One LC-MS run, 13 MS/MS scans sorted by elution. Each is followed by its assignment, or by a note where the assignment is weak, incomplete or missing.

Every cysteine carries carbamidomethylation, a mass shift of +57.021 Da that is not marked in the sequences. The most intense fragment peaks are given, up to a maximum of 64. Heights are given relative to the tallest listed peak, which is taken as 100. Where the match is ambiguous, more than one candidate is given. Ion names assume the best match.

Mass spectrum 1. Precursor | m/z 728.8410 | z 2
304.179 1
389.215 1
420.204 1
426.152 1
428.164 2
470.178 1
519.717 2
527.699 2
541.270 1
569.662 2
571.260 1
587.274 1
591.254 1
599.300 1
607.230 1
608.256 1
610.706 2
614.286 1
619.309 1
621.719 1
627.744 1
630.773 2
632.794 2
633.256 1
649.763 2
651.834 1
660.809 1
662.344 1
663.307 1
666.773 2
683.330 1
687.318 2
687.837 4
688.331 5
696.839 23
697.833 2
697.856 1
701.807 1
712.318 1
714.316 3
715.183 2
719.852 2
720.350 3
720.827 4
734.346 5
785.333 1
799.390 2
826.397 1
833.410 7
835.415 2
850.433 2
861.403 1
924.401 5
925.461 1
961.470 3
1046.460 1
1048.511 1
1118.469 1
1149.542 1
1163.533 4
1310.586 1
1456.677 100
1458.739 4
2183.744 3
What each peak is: 304.179 = b2 +RF | 734.346 = b6 | 833.410 = b7 +V | 961.470 = b8 +Q | 1048.511 = b9 +S | 1163.533 = b10 +D | 1310.586 = b11 +M[Oxidation] | 607.230 = y5-NH3 | 696.839 = precursor-CH4SO^2 | 1456.677 = precursor
Proposed peptide: RFDDTVVQSDM[Oxidation]K
Conf.: 90%
Precursor mass error: +0.7 ppm | Explained intensity: 59% | Bond coverage: 7 of 11

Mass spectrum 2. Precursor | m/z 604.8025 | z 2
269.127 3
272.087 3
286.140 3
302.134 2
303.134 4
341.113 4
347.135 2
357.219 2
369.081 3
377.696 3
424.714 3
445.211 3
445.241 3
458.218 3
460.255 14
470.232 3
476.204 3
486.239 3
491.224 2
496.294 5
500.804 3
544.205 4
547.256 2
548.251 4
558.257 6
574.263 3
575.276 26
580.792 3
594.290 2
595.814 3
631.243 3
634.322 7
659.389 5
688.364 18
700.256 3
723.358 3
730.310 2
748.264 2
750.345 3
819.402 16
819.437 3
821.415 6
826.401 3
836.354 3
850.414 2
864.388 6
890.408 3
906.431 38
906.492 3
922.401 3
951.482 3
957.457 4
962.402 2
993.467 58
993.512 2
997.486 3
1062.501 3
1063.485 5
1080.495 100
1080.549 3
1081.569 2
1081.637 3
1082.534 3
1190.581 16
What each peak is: 460.255 = y4 | 575.276 = y5 +D | 688.364 = y6 +L | 819.402 = y7 +M | 906.431 = y8 +S | 993.467 = y9 +S | 1080.495 = y10 +S | 634.322 = b6 | 864.388 = b8 +DD | 558.257 = y5-NH3 | 445.211 = y8-NH3^2 | 1062.501 = y10-H2O | 1063.485 = y10-NH3 | 286.140 = b3-NH3
Proposed peptide: KSSSMLDDVAR
Conf.: 99%
Precursor mass error: +3.1 ppm | Explained intensity: 65% | Bond coverage: 8 of 10 | Source protein: Fibrinogen gamma chain (fgg, A0A8D0CT84)

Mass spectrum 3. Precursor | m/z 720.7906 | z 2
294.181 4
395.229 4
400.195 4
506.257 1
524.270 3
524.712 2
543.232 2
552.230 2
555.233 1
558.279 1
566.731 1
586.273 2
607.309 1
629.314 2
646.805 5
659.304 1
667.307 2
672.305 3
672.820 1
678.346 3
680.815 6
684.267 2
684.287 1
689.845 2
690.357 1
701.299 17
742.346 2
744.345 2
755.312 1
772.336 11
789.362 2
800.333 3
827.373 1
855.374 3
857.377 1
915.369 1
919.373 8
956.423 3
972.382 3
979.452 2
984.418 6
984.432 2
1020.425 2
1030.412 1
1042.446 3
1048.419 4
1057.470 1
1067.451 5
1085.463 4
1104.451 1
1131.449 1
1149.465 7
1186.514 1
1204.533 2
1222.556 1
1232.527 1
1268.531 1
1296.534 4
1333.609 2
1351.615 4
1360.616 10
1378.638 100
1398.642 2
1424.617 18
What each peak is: 555.233 = y4 | 800.333 = y7 +SGT | 915.369 = y8 +D | 972.382 = y9 +G
Proposed peptide: [Gln->pyro-Glu]-QVEEGDSGTYGCR
Conf.: 90%
Precursor mass error: +3.0 ppm | Explained intensity: 3% | Bond coverage: 4 of 12 | Source protein: Ig-like domain-containing protein (A0A8C9XT36)

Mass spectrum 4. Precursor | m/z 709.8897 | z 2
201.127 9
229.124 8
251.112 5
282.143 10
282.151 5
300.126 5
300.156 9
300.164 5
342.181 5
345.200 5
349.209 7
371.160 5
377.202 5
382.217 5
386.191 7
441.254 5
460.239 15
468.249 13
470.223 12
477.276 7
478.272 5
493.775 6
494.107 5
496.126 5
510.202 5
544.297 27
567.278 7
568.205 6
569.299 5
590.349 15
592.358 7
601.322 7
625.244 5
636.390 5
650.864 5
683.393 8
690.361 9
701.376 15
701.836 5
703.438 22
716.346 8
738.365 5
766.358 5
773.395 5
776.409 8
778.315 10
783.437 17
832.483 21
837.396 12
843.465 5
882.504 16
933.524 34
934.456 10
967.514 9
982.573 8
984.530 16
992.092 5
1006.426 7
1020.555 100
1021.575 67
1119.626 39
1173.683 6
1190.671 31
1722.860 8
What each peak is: 349.209 = y3 +TTK | 477.276 = y4 +Q | 590.349 = y5 +I | 703.438 = y6 +I | 832.483 = y7 +E | 933.524 = y8 +T | 1020.555 = y9 +S | 1119.626 = y10 +V | 1190.671 = y11 +A | 300.156 = b3 +EVA | 716.346 = b7 | 460.239 = y4-NH3 | 282.143 = b3-H2O | 468.249 = b5-H2O | 569.299 = b6-H2O | 201.127 = a2 | 701.376 = precursor-NH3^2
Proposed peptide: EVAVSTEIIQTTK
Conf.: 99%
Precursor mass error: -1.1 ppm | Explained intensity: 46% | Bond coverage: 9 of 12 | Source protein: Si:ch211-156l18.7 (krt94, A0A8C9YBE5)

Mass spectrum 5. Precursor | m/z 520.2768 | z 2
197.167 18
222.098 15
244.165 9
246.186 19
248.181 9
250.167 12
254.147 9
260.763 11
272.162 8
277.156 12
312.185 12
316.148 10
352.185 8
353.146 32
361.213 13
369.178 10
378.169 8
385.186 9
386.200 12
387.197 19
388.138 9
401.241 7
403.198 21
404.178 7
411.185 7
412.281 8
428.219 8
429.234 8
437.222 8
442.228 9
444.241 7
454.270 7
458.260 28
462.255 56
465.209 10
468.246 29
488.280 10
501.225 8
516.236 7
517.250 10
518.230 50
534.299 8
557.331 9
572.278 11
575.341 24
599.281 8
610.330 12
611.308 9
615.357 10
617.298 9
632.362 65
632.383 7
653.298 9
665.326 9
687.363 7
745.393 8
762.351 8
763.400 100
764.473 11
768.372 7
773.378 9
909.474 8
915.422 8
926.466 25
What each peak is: 246.186 = y2 +VK | 361.213 = y3 +D | 462.255 = y4 +T | 575.341 = y5 +L | 632.362 = y6 +G | 763.400 = y7 +M | 926.466 = y8 +Y | 277.156 = b2 +IY | 465.209 = b4 +MG | 444.241 = y4-H2O | 557.331 = y5-H2O | 745.393 = y7-H2O | 437.222 = a4 | 272.162 = int GLT | 316.148 = int TDV | 403.198 = int MGLT | 429.234 = int LTDV
Proposed peptide: IYMGLTDVK
Conf.: 99%
Precursor mass error: -2.8 ppm | Explained intensity: 42% | Bond coverage: 7 of 8 | Source protein: Vitamin K-dependent protein C (c1r, A0A8C9YN25)

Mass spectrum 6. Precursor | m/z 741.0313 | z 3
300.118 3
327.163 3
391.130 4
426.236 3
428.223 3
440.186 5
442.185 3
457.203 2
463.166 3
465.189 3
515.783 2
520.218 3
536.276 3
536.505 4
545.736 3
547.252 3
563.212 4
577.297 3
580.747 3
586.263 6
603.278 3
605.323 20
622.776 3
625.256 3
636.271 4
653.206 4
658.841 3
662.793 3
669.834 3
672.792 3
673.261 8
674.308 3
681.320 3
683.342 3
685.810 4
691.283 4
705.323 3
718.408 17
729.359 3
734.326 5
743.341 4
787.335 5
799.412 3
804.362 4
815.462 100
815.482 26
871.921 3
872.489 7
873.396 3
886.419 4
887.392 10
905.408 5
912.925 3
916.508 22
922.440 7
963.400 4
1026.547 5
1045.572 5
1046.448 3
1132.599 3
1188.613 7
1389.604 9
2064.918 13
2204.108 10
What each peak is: 605.323 = y5 | 718.408 = y6 +L | 815.462 = y7 +P | 916.508 = y8 +T | 1188.613 = y11 +GSQ | 658.841 = y12^2 +Q | 804.362 = b8 | 905.408 = b9 +T | 1026.547 = y9-H2O | 426.236 = b5-H2O | 586.263 = b6-H2O | 887.392 = b9-H2O | 1389.604 = b14-NH3 | 327.163 = int QTP | 391.130 = int TCE
Proposed peptide: VGSVTCEATQGSQTPLSETLR
Conf.: 90%
Precursor mass error: +1.3 ppm | Explained intensity: 51% | Bond coverage: 7 of 20

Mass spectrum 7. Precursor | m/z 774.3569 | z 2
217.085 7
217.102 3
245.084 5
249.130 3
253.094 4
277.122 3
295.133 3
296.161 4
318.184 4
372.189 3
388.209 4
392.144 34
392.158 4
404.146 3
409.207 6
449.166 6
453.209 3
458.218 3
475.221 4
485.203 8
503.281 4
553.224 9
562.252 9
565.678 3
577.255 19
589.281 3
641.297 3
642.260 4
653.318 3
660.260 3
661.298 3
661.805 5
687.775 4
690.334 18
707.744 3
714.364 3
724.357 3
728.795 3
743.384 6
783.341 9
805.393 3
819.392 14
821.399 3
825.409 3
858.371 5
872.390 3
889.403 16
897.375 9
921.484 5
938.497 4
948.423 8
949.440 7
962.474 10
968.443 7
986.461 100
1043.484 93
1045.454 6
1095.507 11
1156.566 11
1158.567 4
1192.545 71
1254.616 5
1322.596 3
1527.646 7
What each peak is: 503.281 = y4 | 889.403 = y7 +PEC | 986.461 = y8 +P | 1043.484 = y9 +G | 1156.566 = y10 +L | 392.144 = b3 +DEF | 562.252 = b5 +LG | 372.189 = y3-H2O | 872.390 = y7-NH3 | 968.443 = y8-H2O | 641.297 = b6-H2O | 217.085 = a2
Proposed peptide: DEFLGPPECLENK
Conf.: 90%
Precursor mass error: +1.2 ppm | Explained intensity: 46% | Bond coverage: 5 of 12 | Source protein: trypsin (cfi, A0A8D0DBK5)

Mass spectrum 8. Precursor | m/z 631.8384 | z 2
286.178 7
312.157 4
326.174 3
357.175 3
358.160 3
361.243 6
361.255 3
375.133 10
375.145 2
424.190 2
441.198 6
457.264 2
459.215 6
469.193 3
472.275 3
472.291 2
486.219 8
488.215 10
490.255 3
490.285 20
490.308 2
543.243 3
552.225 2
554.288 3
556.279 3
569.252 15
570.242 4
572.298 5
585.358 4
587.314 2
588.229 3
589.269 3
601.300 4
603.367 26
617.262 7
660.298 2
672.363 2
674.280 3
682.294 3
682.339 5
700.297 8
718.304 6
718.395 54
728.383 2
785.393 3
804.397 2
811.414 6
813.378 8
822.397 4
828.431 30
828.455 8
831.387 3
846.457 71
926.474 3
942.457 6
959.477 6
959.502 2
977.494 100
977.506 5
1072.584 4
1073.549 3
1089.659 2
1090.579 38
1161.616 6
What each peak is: 361.243 = y3 +TLK | 490.285 = y4 +E | 603.367 = y5 +I | 718.395 = y6 +D | 846.457 = y7 +Q | 977.494 = y8 +M | 1090.579 = y9 +I | 1161.616 = y10 +A | 286.178 = b3 +TAI | 660.298 = b6 +MQD | 472.275 = y4-H2O | 585.358 = y5-H2O | 959.477 = y8-H2O | 1073.549 = y9-NH3 | 357.175 = int QDI | 358.160 = int DIE | 375.133 = int MQD | 457.264 = int IETL | 486.219 = int QDIE | 488.215 = int IMQD
Proposed peptide: TAIMQDIETLK
Conf.: 99%
Precursor mass error: +2.7 ppm | Explained intensity: 65% | Bond coverage: 8 of 10 | Source protein: Apolipoprotein A-Ib (apoa1b, A0A8C9ZIM2)

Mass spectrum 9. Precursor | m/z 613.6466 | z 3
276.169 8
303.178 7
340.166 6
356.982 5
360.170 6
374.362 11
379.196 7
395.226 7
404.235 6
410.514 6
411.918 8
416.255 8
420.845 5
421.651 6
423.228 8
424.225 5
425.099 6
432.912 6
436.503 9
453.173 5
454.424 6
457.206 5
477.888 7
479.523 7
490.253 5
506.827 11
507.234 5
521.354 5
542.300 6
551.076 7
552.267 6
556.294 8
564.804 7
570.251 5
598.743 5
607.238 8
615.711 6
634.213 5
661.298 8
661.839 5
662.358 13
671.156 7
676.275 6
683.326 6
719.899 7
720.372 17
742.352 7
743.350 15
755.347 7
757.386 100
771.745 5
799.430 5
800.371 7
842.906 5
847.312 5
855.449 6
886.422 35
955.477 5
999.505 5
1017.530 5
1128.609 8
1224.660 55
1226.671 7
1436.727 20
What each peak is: 303.178 = y2 +QR | 416.255 = y3 +L | 757.386 = y6 +PED | 379.196 = y6^2 | 886.422 = y7 +E | 1224.660 = y10 +PLK | 1436.727 = y12 +PD | 661.839 = y11-NH3^2 | 457.206 = int FPDP
Proposed peptide: GPTFPDPLKEPEDLQR
Conf.: 90%
Precursor mass error: -1.7 ppm | Explained intensity: 39% | Bond coverage: 6 of 15 | Source protein: Uroporphyrinogen decarboxylase (urod, A0A8D0DAN4)

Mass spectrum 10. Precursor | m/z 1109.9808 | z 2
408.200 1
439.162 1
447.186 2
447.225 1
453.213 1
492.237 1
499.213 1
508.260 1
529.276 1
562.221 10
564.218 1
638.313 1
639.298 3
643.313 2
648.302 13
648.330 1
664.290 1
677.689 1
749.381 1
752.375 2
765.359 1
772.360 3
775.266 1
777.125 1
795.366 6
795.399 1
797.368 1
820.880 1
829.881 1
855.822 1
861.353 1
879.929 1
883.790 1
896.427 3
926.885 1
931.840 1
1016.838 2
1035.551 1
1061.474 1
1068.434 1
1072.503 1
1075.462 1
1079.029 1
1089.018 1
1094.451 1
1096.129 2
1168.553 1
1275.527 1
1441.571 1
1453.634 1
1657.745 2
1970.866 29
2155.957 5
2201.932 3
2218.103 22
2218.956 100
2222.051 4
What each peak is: 648.302 = y6 | 795.366 = y7 +F | 896.427 = y8 +T | 1657.745 = y15 | 1970.866 = y18 +PTD | 447.186 = b4 | 562.221 = b5 +D | 772.360 = b7 +PL | 1075.462 = b10 +DST | 2218.956 = precursor | 447.225 = int TTFP | 639.298 = int PTDPLD
Proposed peptide: TM[Oxidation]PTDPLDSTM[Oxidation]TTFPGSMEK
Conf.: 90%
Precursor mass error: -0.4 ppm | Explained intensity: 67% | Bond coverage: 8 of 19 | Source protein: Saxitoxin and tetrodotoxin-binding protein 1-like (LOC116064680, A0A8C9ZCQ8)

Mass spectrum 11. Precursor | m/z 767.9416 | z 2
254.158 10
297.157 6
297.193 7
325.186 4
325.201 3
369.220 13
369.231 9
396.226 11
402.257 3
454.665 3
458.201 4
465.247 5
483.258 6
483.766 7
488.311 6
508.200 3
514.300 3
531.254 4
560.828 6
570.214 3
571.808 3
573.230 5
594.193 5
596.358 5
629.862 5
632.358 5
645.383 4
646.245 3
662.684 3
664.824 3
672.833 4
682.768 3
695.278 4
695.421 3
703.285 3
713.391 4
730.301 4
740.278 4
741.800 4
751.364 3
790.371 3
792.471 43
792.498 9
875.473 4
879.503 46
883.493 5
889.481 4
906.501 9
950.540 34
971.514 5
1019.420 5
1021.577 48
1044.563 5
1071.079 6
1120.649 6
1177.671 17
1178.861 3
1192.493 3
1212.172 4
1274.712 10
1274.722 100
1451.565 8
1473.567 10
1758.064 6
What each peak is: 369.220 = y3 +PPR | 596.358 = y5 +NL | 695.421 = y6 +V | 792.471 = y7 +P | 879.503 = y8 +S | 950.540 = y9 +A | 1021.577 = y10 +A | 1120.649 = y11 +V | 560.828 = y11^2 | 1177.671 = y12 +G | 1274.722 = y13 +P | 514.300 = b5 | 325.186 = int NLP | 396.226 = int PGVAA | 483.258 = int PGVAAS
Proposed peptide: FLPGVAASPVNLPPR
Conf.: 99%
Precursor mass error: +1.2 ppm | Explained intensity: 59% | Bond coverage: 10 of 14 | Source protein: Vitellogenin 3, phosvitinless (vtg3, A0A8D0AVN1)

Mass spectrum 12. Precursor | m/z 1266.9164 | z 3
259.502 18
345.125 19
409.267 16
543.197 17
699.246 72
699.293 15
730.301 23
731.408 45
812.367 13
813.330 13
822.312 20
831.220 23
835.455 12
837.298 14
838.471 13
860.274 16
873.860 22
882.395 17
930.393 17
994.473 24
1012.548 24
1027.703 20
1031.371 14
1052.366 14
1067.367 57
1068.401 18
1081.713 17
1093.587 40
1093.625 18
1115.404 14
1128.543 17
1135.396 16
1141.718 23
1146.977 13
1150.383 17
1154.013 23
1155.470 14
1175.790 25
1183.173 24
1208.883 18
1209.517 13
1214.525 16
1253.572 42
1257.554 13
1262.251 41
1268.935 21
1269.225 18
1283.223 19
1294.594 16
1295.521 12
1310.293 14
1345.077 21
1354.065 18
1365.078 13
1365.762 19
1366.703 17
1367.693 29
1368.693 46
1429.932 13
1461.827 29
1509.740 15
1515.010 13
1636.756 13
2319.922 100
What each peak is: 1093.587 = y10 | 1461.827 = y14 | 731.408 = y14^2 | 838.471 = y16^2 +TI | 1366.703 = y25^2 | 837.298 = b9 | 1067.367 = b11 +TE | 2319.922 = b22-H2O
Proposed peptide: GSCMADGSATEPPVCQEVSCTIPTGIPNGFITFAVK
Conf.: 60%

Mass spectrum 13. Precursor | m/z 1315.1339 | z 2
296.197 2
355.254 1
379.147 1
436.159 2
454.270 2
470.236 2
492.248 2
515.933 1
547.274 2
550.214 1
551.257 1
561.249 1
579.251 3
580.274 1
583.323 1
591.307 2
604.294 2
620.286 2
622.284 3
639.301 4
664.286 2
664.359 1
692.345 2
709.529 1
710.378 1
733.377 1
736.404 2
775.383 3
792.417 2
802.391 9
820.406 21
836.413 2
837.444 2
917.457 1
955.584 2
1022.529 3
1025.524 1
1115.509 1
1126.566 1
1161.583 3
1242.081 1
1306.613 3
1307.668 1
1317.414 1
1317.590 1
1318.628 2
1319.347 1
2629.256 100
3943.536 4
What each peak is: 622.284 = y5 | 836.413 = y7 +TL | 1022.529 = y9 +SV | 1161.583 = y21^2 | 379.147 = b3 +FCA | 579.251 = b5 +SL | 692.345 = b6 +L | 820.406 = b7 +Q | 917.457 = b8 +P | 561.249 = b5-H2O | 802.391 = b7-H2O | 1115.509 = b10-H2O | 1306.613 = precursor-NH3^2 | 2629.256 = precursor
Proposed peptide: FCASLLQPSETLEMSVTLMSQEK
Conf.: 90%
Precursor mass error: +1.8 ppm | Explained intensity: 72% | Bond coverage: 9 of 22

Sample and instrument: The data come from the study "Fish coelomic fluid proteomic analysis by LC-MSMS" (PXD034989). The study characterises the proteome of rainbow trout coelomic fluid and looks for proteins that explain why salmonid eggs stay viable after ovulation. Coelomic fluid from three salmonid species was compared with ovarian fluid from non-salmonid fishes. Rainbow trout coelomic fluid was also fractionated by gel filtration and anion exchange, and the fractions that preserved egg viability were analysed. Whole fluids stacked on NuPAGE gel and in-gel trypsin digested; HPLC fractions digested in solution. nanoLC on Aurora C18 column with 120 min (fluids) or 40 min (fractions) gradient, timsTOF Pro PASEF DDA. Digestion of the proteins employed trypsin. Mass spectrometer used: timsTOF Pro.